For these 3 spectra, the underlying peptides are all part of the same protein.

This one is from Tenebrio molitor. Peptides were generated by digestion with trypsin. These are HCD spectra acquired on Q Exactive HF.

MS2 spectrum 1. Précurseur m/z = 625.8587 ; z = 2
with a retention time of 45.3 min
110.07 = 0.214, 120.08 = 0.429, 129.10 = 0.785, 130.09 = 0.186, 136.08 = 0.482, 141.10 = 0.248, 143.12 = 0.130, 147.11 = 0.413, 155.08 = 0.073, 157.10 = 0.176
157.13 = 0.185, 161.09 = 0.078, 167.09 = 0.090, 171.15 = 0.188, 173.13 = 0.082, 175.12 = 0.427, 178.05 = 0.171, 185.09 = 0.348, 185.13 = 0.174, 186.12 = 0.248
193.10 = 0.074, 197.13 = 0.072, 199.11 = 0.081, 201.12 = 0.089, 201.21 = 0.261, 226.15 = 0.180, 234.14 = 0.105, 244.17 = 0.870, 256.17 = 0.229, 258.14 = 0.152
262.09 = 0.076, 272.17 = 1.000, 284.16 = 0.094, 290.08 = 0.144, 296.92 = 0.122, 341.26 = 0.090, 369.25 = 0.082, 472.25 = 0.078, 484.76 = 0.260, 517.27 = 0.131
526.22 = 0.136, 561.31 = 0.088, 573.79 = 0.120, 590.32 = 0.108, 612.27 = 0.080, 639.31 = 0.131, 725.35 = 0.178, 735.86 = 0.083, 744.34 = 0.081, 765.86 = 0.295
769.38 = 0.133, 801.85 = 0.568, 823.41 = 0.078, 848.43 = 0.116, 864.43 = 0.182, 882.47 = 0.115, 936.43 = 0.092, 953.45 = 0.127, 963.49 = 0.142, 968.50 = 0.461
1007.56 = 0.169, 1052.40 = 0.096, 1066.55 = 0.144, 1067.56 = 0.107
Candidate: IAAIISHVSDPK, probability 0.99
Ion assignments:
  110.07 immonium H
  129.10 y1-H2O+
  130.09 y1-NH3+
  147.11 y1+
  157.13 a2+
  185.13 b2+
  226.15 y2-H2O+
  244.17 y2+
  256.17 b3+
  341.26 a4+
  369.25 b4+
  769.38 y7+
  882.47 y8+
  1007.56 b10+

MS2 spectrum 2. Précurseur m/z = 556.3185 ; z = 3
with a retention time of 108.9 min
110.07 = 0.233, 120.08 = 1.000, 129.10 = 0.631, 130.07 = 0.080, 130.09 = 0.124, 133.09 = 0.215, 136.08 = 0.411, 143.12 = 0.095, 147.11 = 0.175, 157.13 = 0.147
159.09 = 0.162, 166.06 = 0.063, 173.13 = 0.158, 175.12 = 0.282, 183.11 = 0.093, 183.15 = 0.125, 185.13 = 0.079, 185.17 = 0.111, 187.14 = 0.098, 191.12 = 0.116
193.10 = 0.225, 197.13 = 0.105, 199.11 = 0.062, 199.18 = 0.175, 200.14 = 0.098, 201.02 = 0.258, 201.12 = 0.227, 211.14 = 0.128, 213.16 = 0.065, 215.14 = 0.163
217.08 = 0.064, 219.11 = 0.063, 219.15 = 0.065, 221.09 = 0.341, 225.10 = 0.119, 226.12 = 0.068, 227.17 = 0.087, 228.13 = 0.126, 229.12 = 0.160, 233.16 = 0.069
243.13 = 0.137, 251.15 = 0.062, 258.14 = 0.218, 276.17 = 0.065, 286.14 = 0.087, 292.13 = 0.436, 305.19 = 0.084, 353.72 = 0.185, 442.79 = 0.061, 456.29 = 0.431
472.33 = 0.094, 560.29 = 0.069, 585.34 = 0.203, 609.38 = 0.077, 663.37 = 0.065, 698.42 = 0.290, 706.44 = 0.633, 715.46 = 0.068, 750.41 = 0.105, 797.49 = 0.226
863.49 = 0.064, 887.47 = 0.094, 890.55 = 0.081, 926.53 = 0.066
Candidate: LADTINLEVIEPIAR, probability 0.99
Ion assignments:
  157.13 a2+
  175.12 y1+
  185.13 b2+
  456.29 y4+
  585.34 y5+
  698.42 y6+
  797.49 y7+
  926.53 y8+

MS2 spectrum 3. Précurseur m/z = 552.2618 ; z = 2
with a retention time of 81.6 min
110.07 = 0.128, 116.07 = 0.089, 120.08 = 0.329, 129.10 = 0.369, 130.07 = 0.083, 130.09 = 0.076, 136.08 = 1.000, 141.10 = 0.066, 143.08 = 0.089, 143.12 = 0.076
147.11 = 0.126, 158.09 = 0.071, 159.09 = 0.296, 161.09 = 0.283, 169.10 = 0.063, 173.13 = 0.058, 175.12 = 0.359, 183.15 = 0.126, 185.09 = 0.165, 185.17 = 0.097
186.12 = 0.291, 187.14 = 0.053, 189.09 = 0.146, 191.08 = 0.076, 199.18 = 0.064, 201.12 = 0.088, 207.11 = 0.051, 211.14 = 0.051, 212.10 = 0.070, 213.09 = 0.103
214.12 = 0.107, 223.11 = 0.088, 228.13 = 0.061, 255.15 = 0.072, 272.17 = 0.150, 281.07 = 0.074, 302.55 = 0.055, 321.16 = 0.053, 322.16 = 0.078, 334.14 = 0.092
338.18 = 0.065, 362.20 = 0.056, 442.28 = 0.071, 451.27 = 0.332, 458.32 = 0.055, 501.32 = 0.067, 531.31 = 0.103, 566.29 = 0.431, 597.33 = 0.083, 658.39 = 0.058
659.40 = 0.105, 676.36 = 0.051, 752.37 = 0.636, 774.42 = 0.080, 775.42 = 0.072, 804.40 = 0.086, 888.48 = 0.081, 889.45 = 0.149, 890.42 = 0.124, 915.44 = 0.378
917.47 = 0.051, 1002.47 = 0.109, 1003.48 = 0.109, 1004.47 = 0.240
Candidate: TSYWDLYR, probability 0.99
Ion assignments:
  136.08 immonium Y
  158.09 y1-NH3+
  159.09 immonium W
  161.09 a2+
  175.12 y1+
  189.09 b2+
  321.16 y2-NH3+
  334.14 b3-H2O+
  338.18 y2+
  451.27 y3+
  566.29 y4+
  752.37 y5+
  915.44 y6+
  1002.47 y7+
  1003.48 y7+ isotope

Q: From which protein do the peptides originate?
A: ADP-ribosylation factor-like protein 3 (GEV33_008934, A0A8J6HFS5).

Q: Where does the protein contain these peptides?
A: IAAIISHVSDPK (434-445), LADTINLEVIEPIAR (535-549), TSYWDLYR (607-614).

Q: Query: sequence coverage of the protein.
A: The peptides include 35 of the 945 residues of the protein (4%).